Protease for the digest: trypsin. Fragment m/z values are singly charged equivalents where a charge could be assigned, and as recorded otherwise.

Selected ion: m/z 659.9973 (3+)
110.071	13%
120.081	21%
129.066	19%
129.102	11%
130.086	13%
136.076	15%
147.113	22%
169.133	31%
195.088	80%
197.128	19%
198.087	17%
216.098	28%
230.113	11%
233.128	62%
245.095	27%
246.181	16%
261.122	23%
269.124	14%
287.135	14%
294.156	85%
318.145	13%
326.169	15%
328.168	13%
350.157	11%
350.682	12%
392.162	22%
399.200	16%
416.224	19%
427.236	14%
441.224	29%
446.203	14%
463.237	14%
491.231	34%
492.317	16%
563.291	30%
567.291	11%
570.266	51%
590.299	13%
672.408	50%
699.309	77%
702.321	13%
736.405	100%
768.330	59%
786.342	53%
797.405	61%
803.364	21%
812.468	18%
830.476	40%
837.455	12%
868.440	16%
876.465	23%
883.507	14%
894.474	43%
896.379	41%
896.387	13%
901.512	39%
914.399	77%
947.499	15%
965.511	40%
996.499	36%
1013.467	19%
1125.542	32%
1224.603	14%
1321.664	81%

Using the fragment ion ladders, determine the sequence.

The precursor, m/z 659.9973 with charge state 3+, has neutral mass 1976.970 Da.

y series, C-terminal residue first, counted from water plus a proton (19.018):
y1 147.113: +128.095 = K
y2 246.181: +99.068 = V
y4 492.317: +246.136 = tentatively F + V, order unknown
y6 736.405: +244.088 = tentatively D + E, or M(+15.99) + P, order unknown
y7 837.455: +101.050 = T
y8 894.474: +57.019 = G
y9 965.511: +71.037 = A
From the last y ion to the intact peptide (MH+): 1012.47 = residues left unassigned

b fragments, read from the N-terminus, starting with one proton (1.007):
b2 195.088: +194.081 = tentatively G + H, order unknown
b3 294.156: +99.068 = V
b4 441.224: +147.068 = F
b5 570.266: +129.042 = E
b6 699.309: +129.043 = E
b7 786.342: +87.033 = S
b8 914.399: +128.057 = Q
b9 1013.467: +99.068 = V

Putting the steps together: (194.081 Da)VFEESQVAGT(244.088 Da)(246.136 Da)VK. This is not a full sequence.

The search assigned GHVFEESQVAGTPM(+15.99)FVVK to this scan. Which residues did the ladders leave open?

GH weighs 194.080, for the gap of 194.081.
PM(+15.99) weighs 244.088, for the gap of 244.088.
FV weighs 246.137, for the gap of 246.136.
Its calculated mass is 1976.967 Da, and the precursor gives 1976.970.

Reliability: 0.99
Annotation: y1 at 147.11; y2 at 246.18; y4 at 492.32; y6 at 736.41; y7 at 837.46; y8 at 894.47; y9 at 965.51; b2 at 195.09; b3 at 294.16; b4 at 441.22; b5 at 570.27; b6 at 699.31; b6²⁺ at 350.16; b7 at 786.34; b8 at 914.40; b9 at 1013.47; y1-H2O at 129.10; y1-NH3 at 130.09; y6-CH4SO at 672.41; y8-CH4SO at 830.48; y8-H2O at 876.47; y9-CH4SO at 901.51; y9-H2O at 947.50; b7-H2O at 768.33; b8-H2O at 896.39; AG internal at 129.07; SQ-H2O internal at 198.09; SQ internal at 216.10; AGT internal at 230.11; PM(+15.99) internal at 245.10; PM(+15.99)F internal at 392.16; PM(+15.99)FV internal at 491.23; PM(+15.99)FVV internal at 590.30; immonium H at 110.07; immonium F at 120.08